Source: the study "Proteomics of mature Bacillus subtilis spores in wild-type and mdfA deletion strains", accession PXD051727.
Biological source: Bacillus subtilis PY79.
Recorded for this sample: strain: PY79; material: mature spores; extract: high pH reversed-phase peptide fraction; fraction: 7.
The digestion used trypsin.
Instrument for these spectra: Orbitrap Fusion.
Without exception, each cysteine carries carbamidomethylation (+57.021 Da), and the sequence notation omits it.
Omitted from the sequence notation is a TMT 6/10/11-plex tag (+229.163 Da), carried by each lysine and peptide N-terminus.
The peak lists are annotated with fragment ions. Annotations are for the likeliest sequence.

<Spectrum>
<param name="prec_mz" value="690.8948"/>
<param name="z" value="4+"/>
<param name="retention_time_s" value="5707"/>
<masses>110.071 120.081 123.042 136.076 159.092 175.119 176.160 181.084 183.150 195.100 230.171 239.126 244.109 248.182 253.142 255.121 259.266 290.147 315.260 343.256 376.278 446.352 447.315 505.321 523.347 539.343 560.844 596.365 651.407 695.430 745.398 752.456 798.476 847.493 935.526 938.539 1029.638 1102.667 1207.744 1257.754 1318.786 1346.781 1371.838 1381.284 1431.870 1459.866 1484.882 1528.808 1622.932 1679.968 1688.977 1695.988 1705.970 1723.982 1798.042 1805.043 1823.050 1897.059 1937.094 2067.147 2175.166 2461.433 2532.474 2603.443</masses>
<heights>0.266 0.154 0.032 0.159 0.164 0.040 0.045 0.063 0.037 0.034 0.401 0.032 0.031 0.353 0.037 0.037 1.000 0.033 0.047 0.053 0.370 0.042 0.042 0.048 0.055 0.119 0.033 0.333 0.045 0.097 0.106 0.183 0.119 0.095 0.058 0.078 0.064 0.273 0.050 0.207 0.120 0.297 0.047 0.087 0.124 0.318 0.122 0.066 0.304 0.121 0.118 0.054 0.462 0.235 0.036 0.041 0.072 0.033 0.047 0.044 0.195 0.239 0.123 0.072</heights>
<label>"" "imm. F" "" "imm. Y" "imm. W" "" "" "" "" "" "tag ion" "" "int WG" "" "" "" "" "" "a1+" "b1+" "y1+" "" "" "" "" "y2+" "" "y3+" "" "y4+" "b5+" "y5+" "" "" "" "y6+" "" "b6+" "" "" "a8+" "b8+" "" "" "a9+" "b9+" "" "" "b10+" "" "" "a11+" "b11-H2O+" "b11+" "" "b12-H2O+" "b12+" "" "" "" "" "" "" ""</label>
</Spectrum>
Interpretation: LASEDKPFLYTVWGVGYK
Confidence: firm
PTMs: only the fixed ones; Formula: C124[13C]12H205N24[15N]3O33; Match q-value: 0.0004; From protein: Uncharacterized transcriptional regulatory protein YclJ (yclJ, P94413); Protein positions: 206-223; Order not shown by the fragments: A2-D5, P7-F8